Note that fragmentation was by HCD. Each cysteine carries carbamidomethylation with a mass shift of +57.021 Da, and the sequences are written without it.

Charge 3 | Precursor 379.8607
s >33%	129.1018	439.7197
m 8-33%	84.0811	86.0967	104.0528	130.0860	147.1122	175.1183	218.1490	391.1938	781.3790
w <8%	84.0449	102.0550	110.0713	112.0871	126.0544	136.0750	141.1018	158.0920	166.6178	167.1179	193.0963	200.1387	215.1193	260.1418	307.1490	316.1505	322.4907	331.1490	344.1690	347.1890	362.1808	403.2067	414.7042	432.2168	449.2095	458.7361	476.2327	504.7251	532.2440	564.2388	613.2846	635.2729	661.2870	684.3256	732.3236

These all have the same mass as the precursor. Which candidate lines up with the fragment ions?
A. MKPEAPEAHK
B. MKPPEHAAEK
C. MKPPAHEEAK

Answer: C (MKPPAHEEAK). Matching the b and y ions to the spectrum gives 5 for A, 7 for B and 11 for C.

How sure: high, 99%
Peak assignments: 147.1122 y1; 218.1490 y2; 347.1890 y3; 476.2327 y4; 613.2846 y5; 307.1490 y5²⁺; 684.3256 y6; 781.3790 y7; 391.1938 y7²⁺; 439.7197 y8²⁺; 260.1418 b2; 129.1018 y1-H2O; 130.0860 y1-NH3; 200.1387 y2-H2O; 403.2067 int PPAH; 564.2388 int PAHEE; 635.2729 int PAHEEA; 661.2870 int PPAHEE; 84.0449 imm E-H2O; 84.0811 imm K-NH3; 102.0550 imm E; 104.0528 imm M; 110.0713 imm H